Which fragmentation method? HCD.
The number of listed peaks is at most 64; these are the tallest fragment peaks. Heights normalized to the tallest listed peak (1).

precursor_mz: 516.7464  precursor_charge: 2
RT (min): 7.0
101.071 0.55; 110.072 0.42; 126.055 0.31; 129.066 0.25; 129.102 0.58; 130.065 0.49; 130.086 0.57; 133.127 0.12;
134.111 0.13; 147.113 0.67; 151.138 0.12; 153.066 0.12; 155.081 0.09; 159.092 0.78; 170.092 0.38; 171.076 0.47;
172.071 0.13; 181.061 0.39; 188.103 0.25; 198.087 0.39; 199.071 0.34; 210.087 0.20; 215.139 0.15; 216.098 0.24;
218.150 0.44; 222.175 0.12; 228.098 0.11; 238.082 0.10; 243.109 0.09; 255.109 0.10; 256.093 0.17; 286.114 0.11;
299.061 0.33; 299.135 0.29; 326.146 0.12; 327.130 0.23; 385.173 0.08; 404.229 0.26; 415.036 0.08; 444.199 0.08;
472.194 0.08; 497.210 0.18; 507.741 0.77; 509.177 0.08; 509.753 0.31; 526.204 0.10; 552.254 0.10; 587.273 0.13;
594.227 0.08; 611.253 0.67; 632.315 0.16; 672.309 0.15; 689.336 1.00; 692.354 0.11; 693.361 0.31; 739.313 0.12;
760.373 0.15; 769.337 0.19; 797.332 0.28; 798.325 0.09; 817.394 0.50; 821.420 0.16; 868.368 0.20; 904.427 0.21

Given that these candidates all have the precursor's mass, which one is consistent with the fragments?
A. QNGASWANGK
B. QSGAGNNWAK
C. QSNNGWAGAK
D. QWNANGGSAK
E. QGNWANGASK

B, sequence QSGAGNNWAK. Looking at matched b and y ions, we get 3 for A, 9 for B, 5 for C, 3 for D and 2 for E.

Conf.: 99%
Explained peaks:
- 147.11: y1 +K
- 218.15: y2 +A
- 404.23: y3 +W
- 632.32: y5 +NN
- 689.34: y6 +G
- 760.37: y7 +A
- 817.39: y8 +G
- 904.43: y9 +S
- 216.10: b2 +QS
- 129.10: y1-H2O
- 130.09: y1-NH3
- 672.31: y6-NH3
- 444.20: y9-NH3 2+
- 198.09: b2-H2O
- 199.07: b2-NH3
- 255.11: b3-H2O
- 256.09: b3-NH3
- 326.15: b4-H2O
- 327.13: b4-NH3
- 497.21: b6-H2O
- 611.25: b7-H2O
- 797.33: b8-H2O
- 868.37: b9-H2O
- 101.07: a1
- 188.10: a2
- 507.74: precursor-H2O 2+
- 129.07: GA internal
- 172.07: GN internal
- 243.11: AGN internal
- 286.11: GNN internal
- 472.19: GNNW internal
- 159.09: immonium W